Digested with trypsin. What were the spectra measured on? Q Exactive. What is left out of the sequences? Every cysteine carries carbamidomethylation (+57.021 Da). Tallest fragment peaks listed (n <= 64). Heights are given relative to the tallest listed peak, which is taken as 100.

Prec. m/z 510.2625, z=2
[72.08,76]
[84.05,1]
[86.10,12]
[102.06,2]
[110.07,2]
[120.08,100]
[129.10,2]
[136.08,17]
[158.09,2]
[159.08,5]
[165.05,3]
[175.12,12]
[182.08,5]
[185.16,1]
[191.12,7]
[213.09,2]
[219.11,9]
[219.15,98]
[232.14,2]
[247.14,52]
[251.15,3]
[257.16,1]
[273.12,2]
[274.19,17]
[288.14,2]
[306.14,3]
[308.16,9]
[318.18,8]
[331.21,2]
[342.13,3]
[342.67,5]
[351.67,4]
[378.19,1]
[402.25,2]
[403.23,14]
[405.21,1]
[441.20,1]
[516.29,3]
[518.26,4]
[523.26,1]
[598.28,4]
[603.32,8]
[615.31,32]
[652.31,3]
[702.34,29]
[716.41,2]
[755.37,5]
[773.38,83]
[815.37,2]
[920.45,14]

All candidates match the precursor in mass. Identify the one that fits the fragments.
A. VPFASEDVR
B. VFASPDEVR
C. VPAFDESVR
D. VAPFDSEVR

B
Matched b and y ions by option: 4 for A, 13 for B, 3 for C and 4 for D.

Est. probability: 0.99
Marked peaks: 175.12 -> y1 | 274.19 -> y2 | 403.23 -> y3 | 518.26 -> y4 | 615.31 -> y5 | 308.16 -> y5++ | 702.34 -> y6 | 351.67 -> y6++ | 773.38 -> y7 | 920.45 -> y8 | 247.14 -> b2 | 318.18 -> b3 | 405.21 -> b4 | 158.09 -> y1-NH3 | 257.16 -> y2-NH3 | 598.28 -> y5-NH3 | 342.67 -> y6-H2O++ | 755.37 -> y7-H2O | 378.19 -> y7-H2O++ | 219.15 -> a2 | 159.08 -> int. AS | 191.12 -> int. FA-CO | 213.09 -> int. PD | 219.11 -> int. FA | 288.14 -> int. FAS-H2O | 306.14 -> int. FAS | 342.13 -> int. PDE | 441.20 -> int. PDEV | 72.08 -> Imm-V | 84.05 -> Imm-E-H2O | 102.06 -> Imm-E | 120.08 -> Imm-F